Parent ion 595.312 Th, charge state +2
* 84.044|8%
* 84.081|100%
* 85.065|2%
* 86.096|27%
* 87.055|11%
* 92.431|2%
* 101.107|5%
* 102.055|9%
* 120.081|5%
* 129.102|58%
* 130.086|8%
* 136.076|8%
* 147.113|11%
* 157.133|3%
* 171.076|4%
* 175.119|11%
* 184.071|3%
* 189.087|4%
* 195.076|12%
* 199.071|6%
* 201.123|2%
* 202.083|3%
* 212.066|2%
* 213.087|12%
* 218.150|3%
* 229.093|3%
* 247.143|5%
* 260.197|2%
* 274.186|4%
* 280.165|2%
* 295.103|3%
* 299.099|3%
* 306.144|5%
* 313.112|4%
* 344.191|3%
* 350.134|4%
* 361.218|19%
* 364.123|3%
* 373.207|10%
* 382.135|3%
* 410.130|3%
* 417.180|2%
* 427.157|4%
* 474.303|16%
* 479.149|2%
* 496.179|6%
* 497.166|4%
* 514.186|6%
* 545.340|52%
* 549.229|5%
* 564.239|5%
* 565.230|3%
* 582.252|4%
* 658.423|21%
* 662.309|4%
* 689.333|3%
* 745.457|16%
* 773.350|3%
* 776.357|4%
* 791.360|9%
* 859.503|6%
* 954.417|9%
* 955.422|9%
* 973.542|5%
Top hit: ESNNSIALSVR
Chance of being right: 0.99
Modifications: none | Calculated mass: 1188.6099 Da | Matched intensity: 39% | Bond coverage: 9 of 10 | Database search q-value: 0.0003 | Protein's organism: Helicobacter pylori | Measured neutral mass: 1188.609 Da | Order not shown by the fragments: E1-S2
Matched peaks:
* 84.044|8% <immonium E-H2O>
* 84.081|100% <unknown>
* 85.065|2% <unknown>
* 86.096|27% <immonium L/I>
* 87.055|11% <immonium N>
* 92.431|2% <unknown>
* 101.107|5% <unknown>
* 102.055|9% <a_1>
* 120.081|5% <unknown>
* 129.102|58% <unknown>
* 130.086|8% <unknown>
* 136.076|8% <unknown>
* 147.113|11% <unknown>
* 157.133|3% <unknown>
* 171.076|4% <unknown>
* 175.119|11% <y_1>
* 184.071|3% <unknown>
* 189.087|4% <a_2>
* 195.076|12% <unknown>
* 199.071|6% <b_2-H2O>
* 201.123|2% <unknown>
* 202.083|3% <unknown>
* 212.066|2% <unknown>
* 213.087|12% <unknown>
* 218.150|3% <unknown>
* 229.093|3% <unknown>
* 247.143|5% <unknown>
* 260.197|2% <unknown>
* 274.186|4% <y_2>
* 280.165|2% <unknown>
* 295.103|3% <unknown>
* 299.099|3% <unknown>
* 306.144|5% <unknown>
* 313.112|4% <b_3-H2O>
* 344.191|3% <y_3-NH3>
* 350.134|4% <unknown>
* 361.218|19% <y_3>
* 364.123|3% <unknown>
* 373.207|10% <unknown>
* 382.135|3% <unknown>
* 410.130|3% <unknown>
* 417.180|2% <unknown>
* 427.157|4% <b_4-H2O>
* 474.303|16% <y_4>
* 479.149|2% <unknown>
* 496.179|6% <unknown>
* 497.166|4% <unknown>
* 514.186|6% <b_5-H2O>
* 545.340|52% <y_5>
* 549.229|5% <unknown>
* 564.239|5% <unknown>
* 565.230|3% <unknown>
* 582.252|4% <unknown>
* 658.423|21% <y_6>
* 662.309|4% <unknown>
* 689.333|3% <unknown>
* 745.457|16% <y_7>
* 773.350|3% <unknown>
* 776.357|4% <unknown>
* 791.360|9% <unknown>
* 859.503|6% <y_8>
* 954.417|9% <unknown>
* 955.422|9% <unknown>
* 973.542|5% <y_9>

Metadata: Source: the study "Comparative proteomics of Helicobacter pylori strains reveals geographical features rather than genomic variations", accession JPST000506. Sample conditions: organism: Helicobacter pylori. The peptides result from digestion with trypsin.